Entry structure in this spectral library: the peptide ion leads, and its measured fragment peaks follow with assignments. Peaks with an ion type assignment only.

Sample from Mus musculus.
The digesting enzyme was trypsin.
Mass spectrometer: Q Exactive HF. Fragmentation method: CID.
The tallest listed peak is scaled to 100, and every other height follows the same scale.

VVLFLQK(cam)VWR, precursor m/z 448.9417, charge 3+
312.227[6] b3
361.198[14] y2
460.267[6] y3
517.301[10] y7(2+)
645.386[58] y4
773.443[59] y5
886.524[100] y6
P(correct): 90%

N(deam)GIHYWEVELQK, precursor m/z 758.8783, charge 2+
423.200[6] b4
558.268[2] a5
586.264[7] b5
664.345[3] y10-NH3(2+)
672.850[2] y10(2+)
745.402[2] y6
772.344[2] b6
901.381[8] b7
931.483[6] y7
1094.547[3] y8
1129.507[5] b9
1213.610[3] y9-H2O
1231.611[10] y9
1242.586[2] b10
1401.706[4] y11
1516.749[100] precursor
P(correct): 99%

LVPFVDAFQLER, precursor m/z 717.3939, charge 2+
245.131[6] internal-PF
304.159[1] y2
344.195[5] internal-VPF
459.222[2] internal-PFVD
528.281[1] y4-NH3
530.260[2] internal-PFVDA
545.310[5] y4
692.371[6] y5
763.414[9] y6
878.438[24] y7
977.509[23] y8
1124.582[3] y9
1221.628[100] y10
P(correct): 99%